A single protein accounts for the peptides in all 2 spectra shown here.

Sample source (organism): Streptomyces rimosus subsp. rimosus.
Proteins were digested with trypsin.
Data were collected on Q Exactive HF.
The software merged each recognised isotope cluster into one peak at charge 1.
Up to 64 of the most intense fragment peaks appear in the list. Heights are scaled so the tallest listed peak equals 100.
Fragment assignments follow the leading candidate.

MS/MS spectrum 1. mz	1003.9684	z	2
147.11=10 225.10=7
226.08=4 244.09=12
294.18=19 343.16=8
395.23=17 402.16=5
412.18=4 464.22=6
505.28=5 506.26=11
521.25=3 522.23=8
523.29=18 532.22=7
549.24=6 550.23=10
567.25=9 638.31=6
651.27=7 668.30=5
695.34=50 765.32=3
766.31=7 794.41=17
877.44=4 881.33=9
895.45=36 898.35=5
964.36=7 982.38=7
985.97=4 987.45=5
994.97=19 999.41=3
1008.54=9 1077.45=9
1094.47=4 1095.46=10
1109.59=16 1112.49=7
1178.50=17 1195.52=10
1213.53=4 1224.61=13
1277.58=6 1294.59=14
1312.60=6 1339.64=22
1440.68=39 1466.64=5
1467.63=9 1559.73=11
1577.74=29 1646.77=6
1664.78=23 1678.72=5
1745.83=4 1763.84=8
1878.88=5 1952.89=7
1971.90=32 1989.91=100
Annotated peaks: 147.11 is y1 +K; 294.18 is y2 +F; 395.23 is y3 +T; 523.29 is y4 +Q; 638.31 is y5 +D; 695.34 is y6 +G; 794.41 is y7 +V; 895.45 is y8 +T; 1008.54 is y9 +I; 1109.59 is y10 +T; 1224.61 is y11 +D; 1339.64 is y12 +D; 1440.68 is y13 +T; 1577.74 is y14 +H; 1664.78 is y15 +S; 1763.84 is y16 +V; 1878.88 is y17 +D; 244.09 is b2 +QD; 343.16 is b3 +V; 567.25 is b5 +SH; 668.30 is b6 +T; 898.35 is b8 +DD; 999.41 is b9 +T; 1112.49 is b10 +I; 1213.53 is b11 +T; 1312.60 is b12 +V; 505.28 is y4-H2O; 506.26 is y4-NH3; 877.44 is y8-H2O; 1559.73 is y14-H2O; 1646.77 is y15-H2O; 1745.83 is y16-H2O; 226.08 is b2-H2O; 412.18 is b4-H2O; 549.24 is b5-H2O; 550.23 is b5-NH3; 651.27 is b6-NH3; 765.32 is b7-H2O; 766.31 is b7-NH3; 881.33 is b8-NH3; 982.38 is b9-NH3; 1094.47 is b10-H2O; 1095.46 is b10-NH3; 1195.52 is b11-H2O; 1294.59 is b12-H2O; 1466.64 is b14-H2O; 1467.63 is b14-NH3; 994.97 is parent-H2O++; 225.10 is internal SH; 402.16 is internal GDQT
Possible sequences:
  QDVSHTDDTITVGDQTFK (99%)

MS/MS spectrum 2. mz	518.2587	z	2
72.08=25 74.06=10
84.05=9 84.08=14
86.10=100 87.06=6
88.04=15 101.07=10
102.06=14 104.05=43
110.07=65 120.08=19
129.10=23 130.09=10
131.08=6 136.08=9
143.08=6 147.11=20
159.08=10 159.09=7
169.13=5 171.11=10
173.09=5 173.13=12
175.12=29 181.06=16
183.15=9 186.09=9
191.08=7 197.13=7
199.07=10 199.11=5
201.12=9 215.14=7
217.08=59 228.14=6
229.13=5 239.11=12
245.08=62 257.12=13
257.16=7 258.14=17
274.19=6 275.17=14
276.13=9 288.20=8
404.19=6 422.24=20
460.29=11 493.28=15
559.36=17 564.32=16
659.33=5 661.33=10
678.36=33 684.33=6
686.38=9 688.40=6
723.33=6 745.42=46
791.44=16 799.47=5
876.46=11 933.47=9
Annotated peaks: 147.11 is y1 +K; 275.17 is y2 +Q; 422.24 is y3 +F; 493.28 is y4 +A; 564.32 is y5 +A; 678.36 is y6 +N; 791.44 is y7 +I; 245.08 is b2 +DE; 129.10 is y1-H2O; 130.09 is y1-NH3; 257.16 is y2-H2O; 258.14 is y2-NH3; 661.33 is y6-NH3; 88.04 is a1; 217.08 is a2; 143.08 is internal AA; 186.09 is internal NA; 228.14 is internal IN; 257.12 is internal NAA; 276.13 is internal FQ; 404.19 is internal NAAF; 84.05 is imm(E-H2O); 84.08 is imm(K-NH3); 86.10 is imm(L/I); 87.06 is imm(N); 101.07 is imm(Q); 102.06 is imm(E); 120.08 is imm(F)
Possible sequences:
  DEINAAFQK (99%)

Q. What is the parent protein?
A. Glyceraldehyde-3-phosphate dehydrogenase 2 (gap2, A0ABY3Z951).

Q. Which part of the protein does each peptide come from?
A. QDVSHTDDTITVGDQTFK (57-74), DEINAAFQK (256-264).

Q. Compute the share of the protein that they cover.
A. Sequence coverage is 8% (27 of 334 residues).